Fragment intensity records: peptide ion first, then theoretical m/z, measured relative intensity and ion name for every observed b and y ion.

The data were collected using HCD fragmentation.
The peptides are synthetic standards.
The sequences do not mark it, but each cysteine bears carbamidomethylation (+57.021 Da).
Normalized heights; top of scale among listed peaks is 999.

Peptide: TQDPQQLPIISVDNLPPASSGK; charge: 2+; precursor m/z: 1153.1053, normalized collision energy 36
-----
[204.134 10] [y2]
[230.114 40] [b2]
[291.166 30] [y3]
[345.140 80] [b3]
[378.198 60] [y4]
[449.235 20] [y5]
[546.288 140] [y6]
[570.252 30] [b5]
[643.341 999] [y7]
[698.310 40] [b6]
[756.425 50] [y8]
[811.394 60] [b7]
[870.468 30] [y9]
[985.495 40] [y10]
[1171.595 50] [y12]
[1284.679 10] [y13]
[1494.816 50] [y15]
-----

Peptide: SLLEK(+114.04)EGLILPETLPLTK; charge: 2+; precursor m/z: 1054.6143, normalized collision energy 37
-----
[147.113 40] [y1]
[201.123 210] [b2]
[248.160 260] [y2]
[314.207 110] [b3]
[361.245 50] [y3]
[443.250 60] [b4]
[458.297 999] [y4]
[571.381 70] [y5]
[672.429 70] [y6]
[685.388 50] [b5]
[769.427 10] [b13(2+)]
[801.472 30] [y7]
[814.430 30] [b6]
[898.524 450] [y8]
[984.536 30] [b8]
[1011.608 170] [y9]
[1097.620 40] [b9]
[1124.693 60] [y10]
[1210.704 30] [b10]
[1237.777 20] [y11]
[1294.798 100] [y12]
[1423.841 40] [y13]
-----

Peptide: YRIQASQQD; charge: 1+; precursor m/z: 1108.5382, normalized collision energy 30
-----
[262.103 120] [y2]
[320.172 280] [b2]
[433.256 170] [b3]
[548.231 130] [y5]
[561.314 140] [b4]
[632.352 140] [b5]
[719.383 140] [b6]
[847.442 170] [b7]
[975.501 999] [b8]
-----

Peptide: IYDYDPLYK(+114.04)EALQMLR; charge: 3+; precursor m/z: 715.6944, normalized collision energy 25
-----
[175.119 80] [y1]
[277.155 240] [b2]
[288.203 30] [y2]
[392.182 150] [b3]
[419.243 60] [y3]
[547.302 120] [y4]
[551.805 70] [y8(2+)]
[633.337 80] [y9(2+)]
[660.386 90] [y5]
[670.272 90] [b5]
[707.830 30] [b10(2+)]
[731.423 110] [y6]
[738.406 679] [y11(2+)]
[767.325 40] [b6]
[795.919 140] [y12(2+)]
[860.466 170] [y7]
[877.451 210] [y13(2+)]
[934.964 999] [y14(2+)]
[1016.496 500] [y15(2+)]
[1102.604 80] [y8]
[1265.667 70] [y9]
-----

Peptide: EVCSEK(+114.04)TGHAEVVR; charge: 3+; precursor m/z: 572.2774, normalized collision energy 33
-----
[175.119 260] [y1]
[229.118 230] [b2]
[274.187 140] [y2]
[384.212 160] [y7(2+)]
[434.735 240] [y8(2+)]
[502.298 190] [y4]
[555.804 589] [y9(2+)]
[573.336 420] [y5]
[620.326 300] [y10(2+)]
[663.842 909] [y11(2+)]
[710.394 220] [y6]
[743.857 999] [y12(2+)]
[767.416 480] [y7]
[868.464 519] [y8]
-----

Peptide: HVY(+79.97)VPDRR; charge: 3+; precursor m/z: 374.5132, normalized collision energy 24
-----
[166.114 629] [y2(2+)]
[175.119 80] [y1]
[223.627 40] [y3(2+)]
[237.135 190] [b2]
[272.154 350] [y4(2+)]
[321.688 160] [y5(2+)]
[331.220 90] [y2]
[443.203 599] [y6(2+)]
[446.247 10] [y3]
[474.210 40] [b7(2+)]
[480.164 190] [b3]
[492.737 999] [y7(2+)]
[543.300 80] [y4]
[579.233 140] [b4]
[791.312 180] [b6]
[885.398 10] [y6]
-----

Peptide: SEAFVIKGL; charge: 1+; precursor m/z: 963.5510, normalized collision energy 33
-----
[132.102 20] [y1]
[217.082 270] [b2]
[288.119 999] [b3]
[317.218 500] [y3]
[430.302 160] [y4]
[435.187 729] [b4]
[529.371 30] [y5]
[534.256 370] [b5]
[647.340 50] [b6]
[676.439 10] [y6]
[747.476 20] [y7]
[832.456 70] [b8]
-----

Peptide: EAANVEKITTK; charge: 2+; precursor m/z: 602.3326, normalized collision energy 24
-----
[147.113 190] [y1]
[201.087 230] [b2]
[248.160 250] [y2]
[272.124 140] [b3]
[349.208 350] [y3]
[386.167 160] [b4]
[409.753 20] [y7(2+)]
[462.292 190] [y4]
[466.774 280] [y8(2+)]
[485.235 200] [b5]
[502.293 999] [y9(2+)]
[537.811 480] [y10(2+)]
[590.387 270] [y5]
[614.278 110] [b6]
[719.430 609] [y6]
[742.373 30] [b7]
[818.498 280] [y7]
[855.457 140] [b8]
[932.541 310] [y8]
[956.505 100] [b9]
[1003.578 230] [y9]
[1057.552 90] [b10]
[1074.615 10] [y10]
-----

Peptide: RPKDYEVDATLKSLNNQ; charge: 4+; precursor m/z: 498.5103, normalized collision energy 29
-----
[147.076 689] [y1]
[249.145 20] [b4(2+)]
[254.161 130] [b2]
[261.119 110] [y2]
[330.677 30] [b5(2+)]
[335.166 10] [b8(3+)]
[375.162 20] [y3]
[382.256 60] [b3]
[392.528 40] [b10(3+)]
[395.198 280] [b6(2+)]
[444.732 480] [b7(2+)]
[472.921 20] [b12(3+)]
[497.283 130] [b4]
[501.932 120] [b13(3+)]
[502.246 999] [b8(2+)]
[537.764 519] [b9(2+)]
[539.626 130] [b14(3+)]
[577.641 130] [b15(3+)]
[588.288 450] [b10(2+)]
[615.655 120] [b16(3+)]
[644.830 180] [b11(2+)]
[660.346 60] [b5]
[703.373 40] [y6]
[708.878 60] [b12(2+)]
[752.394 120] [b13(2+)]
[789.389 240] [b6]
[808.936 60] [b14(2+)]
[865.957 110] [b15(2+)]
[888.457 100] [b7]
[1003.484 70] [b8]
[1175.569 50] [b10]
[1288.653 50] [b11]
-----

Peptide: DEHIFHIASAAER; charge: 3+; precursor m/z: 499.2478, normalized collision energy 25
-----
[175.119 100] [y1]
[245.077 60] [b2]
[267.138 20] [y5(2+)]
[304.162 20] [y2]
[359.198 70] [y7(2+)]
[375.199 80] [y3]
[382.136 170] [b3]
[390.177 659] [b6(2+)]
[427.728 70] [y8(2+)]
[446.236 120] [y4]
[446.719 400] [b7(2+)]
[482.238 360] [b8(2+)]
[495.220 90] [b4]
[501.262 190] [y9(2+)]
[525.754 60] [b9(2+)]
[533.268 679] [y5]
[557.804 200] [y10(2+)]
[561.272 20] [b10(2+)]
[596.791 20] [b11(2+)]
[604.305 999] [y6]
[626.333 210] [y11(2+)]
[642.288 70] [b5]
[717.389 170] [y7]
[779.347 460] [b6]
[854.448 20] [y8]
[1001.516 20] [y9]
-----

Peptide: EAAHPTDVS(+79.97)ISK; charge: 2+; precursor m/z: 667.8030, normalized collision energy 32
-----
[147.113 340] [y1]
[201.087 140] [b2]
[234.145 539] [y2]
[347.229 90] [y3]
[409.183 999] [b4]
[514.227 80] [y4]
[722.310 200] [b7]
[821.379 110] [b8]
[926.423 260] [y8]
-----

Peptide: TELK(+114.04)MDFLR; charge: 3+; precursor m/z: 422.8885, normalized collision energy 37
-----
[175.119 529] [y1]
[218.139 20] [y3(2+)]
[231.098 500] [b2]
[288.203 280] [y2]
[344.182 30] [b3]
[435.271 859] [y3]
[550.298 709] [y4]
[681.339 999] [y5]
[923.477 120] [y6]
-----